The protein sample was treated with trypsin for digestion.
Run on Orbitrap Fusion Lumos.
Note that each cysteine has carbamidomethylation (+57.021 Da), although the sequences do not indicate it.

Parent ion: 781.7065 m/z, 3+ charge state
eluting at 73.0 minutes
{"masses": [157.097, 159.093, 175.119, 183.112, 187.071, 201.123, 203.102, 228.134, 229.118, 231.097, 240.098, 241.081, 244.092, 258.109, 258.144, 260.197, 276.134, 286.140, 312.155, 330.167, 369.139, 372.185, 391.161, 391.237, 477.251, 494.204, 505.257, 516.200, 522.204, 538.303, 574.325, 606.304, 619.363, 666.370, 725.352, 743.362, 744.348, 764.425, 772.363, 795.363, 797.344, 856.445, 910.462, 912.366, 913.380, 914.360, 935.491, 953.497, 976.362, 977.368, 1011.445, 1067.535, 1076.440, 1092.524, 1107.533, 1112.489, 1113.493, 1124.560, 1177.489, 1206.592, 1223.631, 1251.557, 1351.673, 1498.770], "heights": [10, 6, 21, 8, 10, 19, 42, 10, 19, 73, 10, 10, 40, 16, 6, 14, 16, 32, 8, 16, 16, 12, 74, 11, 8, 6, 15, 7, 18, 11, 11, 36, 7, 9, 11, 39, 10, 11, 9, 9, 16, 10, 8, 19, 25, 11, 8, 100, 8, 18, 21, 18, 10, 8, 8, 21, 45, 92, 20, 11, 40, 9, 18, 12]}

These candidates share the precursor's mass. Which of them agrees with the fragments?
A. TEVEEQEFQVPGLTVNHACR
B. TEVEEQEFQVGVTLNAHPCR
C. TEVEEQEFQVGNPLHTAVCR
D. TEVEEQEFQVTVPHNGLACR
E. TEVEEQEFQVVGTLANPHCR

Select C (TEVEEQEFQVGNPLHTAVCR). Compare the matched b and y ions: 7 for A, 8 for B, 15 for C, 7 for D and 7 for E.

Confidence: 99%
Fragment ions:
- 175.119: y1
- 505.257: y4
- 606.304: y5
- 743.362: y6
- 372.185: y6++
- 856.445: y7
- 953.497: y8
- 477.251: y8++
- 1067.535: y9
- 1124.560: y10
- 1223.631: y11
- 1351.673: y12
- 1498.770: y13
- 231.097: b2
- 330.167: b3
- 725.352: y6-H2O
- 935.491: y8-H2O
- 1107.533: y10-NH3
- 1206.592: y11-NH3
- 312.155: b3-H2O
- 203.102: a2
- 157.097: int VG
- 201.123: int EV-CO
- 228.134: int QV
- 229.118: int EV
- 240.098: int EQ-H2O
- 258.109: int EQ
- 276.134: int FQ